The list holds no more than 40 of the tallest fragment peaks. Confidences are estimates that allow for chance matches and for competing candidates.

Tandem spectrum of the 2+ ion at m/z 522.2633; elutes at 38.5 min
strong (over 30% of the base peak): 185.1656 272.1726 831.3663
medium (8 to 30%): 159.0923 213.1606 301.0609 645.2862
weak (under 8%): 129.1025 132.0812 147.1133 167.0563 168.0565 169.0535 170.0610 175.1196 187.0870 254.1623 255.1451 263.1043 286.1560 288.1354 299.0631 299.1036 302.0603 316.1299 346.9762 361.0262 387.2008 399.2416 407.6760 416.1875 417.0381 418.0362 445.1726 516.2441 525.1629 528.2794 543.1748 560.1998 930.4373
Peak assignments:
- y1, 175.1196
- y2, 272.1726
- y3, 387.2008
- y4, 516.2441
- y5, 645.2862
- y6, 831.3663
- y6++, 416.1875
- y7, 930.4373
- b2, 213.1606
- b3, 399.2416
- b4, 528.2794
- y2-H2O, 254.1623
- y2-NH3, 255.1451
- y6-NH3++, 407.6760
- a2, 185.1656
- int VW, 286.1560
- int WQ(deam)-CO, 288.1354
- int WQ(deam), 316.1299
- int WQ(deam)E, 445.1726
- int WQ(deam)ED, 560.1998
- imm. W, 159.0923
Candidates, best first:
  IVWQ(deam)EDPR (very high, 99%)
Modifications: deamidation on Q4
Monoisotopic mass: 1042.5084 Da
Precursor mass error: +3.5 ppm
Explained intensity: 81%
Bonds covered: 7 of 7
Organism: Homo sapiens
Measured neutral mass: 1042.512 Da
Order not shown by the fragments: none

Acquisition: Sample species: Homo sapiens. The digest was prepared with trypsin. Ion dissociation was performed by HCD.